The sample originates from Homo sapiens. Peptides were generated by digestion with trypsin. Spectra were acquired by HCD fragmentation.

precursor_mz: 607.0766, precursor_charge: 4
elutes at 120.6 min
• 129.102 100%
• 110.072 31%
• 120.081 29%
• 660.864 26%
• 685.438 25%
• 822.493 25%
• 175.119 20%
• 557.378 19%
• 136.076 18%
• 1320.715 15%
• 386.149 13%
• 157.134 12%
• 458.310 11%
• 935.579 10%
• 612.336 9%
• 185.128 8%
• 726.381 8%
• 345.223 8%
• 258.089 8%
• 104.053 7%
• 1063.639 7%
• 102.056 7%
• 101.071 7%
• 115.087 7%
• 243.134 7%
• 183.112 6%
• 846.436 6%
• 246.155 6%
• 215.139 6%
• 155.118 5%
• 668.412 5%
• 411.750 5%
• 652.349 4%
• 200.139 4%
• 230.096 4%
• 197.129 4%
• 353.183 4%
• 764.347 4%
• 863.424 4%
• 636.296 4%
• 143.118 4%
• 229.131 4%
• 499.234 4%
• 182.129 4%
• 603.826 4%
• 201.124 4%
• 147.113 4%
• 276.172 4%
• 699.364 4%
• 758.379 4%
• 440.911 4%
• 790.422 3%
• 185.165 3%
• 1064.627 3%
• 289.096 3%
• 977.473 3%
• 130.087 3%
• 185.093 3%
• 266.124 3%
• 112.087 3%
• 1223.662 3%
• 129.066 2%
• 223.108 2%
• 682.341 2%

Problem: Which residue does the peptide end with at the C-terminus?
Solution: Arginine, written R.

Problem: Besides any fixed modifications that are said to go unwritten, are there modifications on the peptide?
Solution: Yes, this peptide has carbamidomethylation on C12.

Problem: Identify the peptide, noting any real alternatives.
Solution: KALEEAGFKMPC[Carbamidomethyl]QLHQVIVAR
Assignment confidence: confident
Close rivals: -

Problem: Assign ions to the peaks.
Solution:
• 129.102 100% ?
• 110.072 31% imm H
• 120.081 29% imm F
• 660.864 26% y11^2
• 685.438 25% y6
• 822.493 25% y7
• 175.119 20% y1
• 557.378 19% y5
• 136.076 18% ?
• 1320.715 15% y11
• 386.149 13% internal-PC[Carbamidomethyl]Q
• 157.134 12% internal-AL-CO
• 458.310 11% y4
• 935.579 10% y8
• 612.336 9% y10^2
• 185.128 8% internal-AL
• 726.381 8% y12^2
• 345.223 8% y3
• 258.089 8% internal-PC[Carbamidomethyl]
• 104.053 7% imm M
• 1063.639 7% y9
• 102.056 7% imm E
• 101.071 7% imm Q
• 115.087 7% ?
• 243.134 7% internal-LE
• 183.112 6% b2-NH3
• 846.436 6% b8
• 246.155 6% y2
• 215.139 6% internal-LE-CO
• 155.118 5% ?
• 668.412 5% y6-NH3
• 411.750 5% y7^2
• 652.349 4% y11-NH3^2
• 200.139 4% b2
• 230.096 4% internal-PC[Carbamidomethyl]-CO
• 197.129 4% ?
• 353.183 4% ?
• 764.347 4% internal-PC[Carbamidomethyl]QLHQ
• 863.424 4% ?
• 636.296 4% internal-PC[Carbamidomethyl]QLH
• 143.118 4% ?
• 229.131 4% y2-NH3
• 499.234 4% internal-PC[Carbamidomethyl]QL
• 182.129 4% b2-H2O
• 603.826 4% y10-NH3^2
• 201.124 4% ?
• 147.113 4% ?
• 276.172 4% internal-FK
• 699.364 4% b7
• 758.379 4% ?
• 440.911 4% y11^3
• 790.422 3% y13^2
• 185.165 3% ?
• 1064.627 3% ?
• 289.096 3% internal-C[Carbamidomethyl]Q
• 977.473 3% ?
• 130.087 3% ?
• 185.093 3% ?
• 266.124 3% internal-HQ
• 112.087 3% imm R-NH3
• 1223.662 3% y10
• 129.066 2% internal-AG
• 223.108 2% ?
• 682.341 2% b7-NH3

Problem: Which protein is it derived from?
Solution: Calpain-2 catalytic subunit (CAPN2, P17655), residues 629 to 649.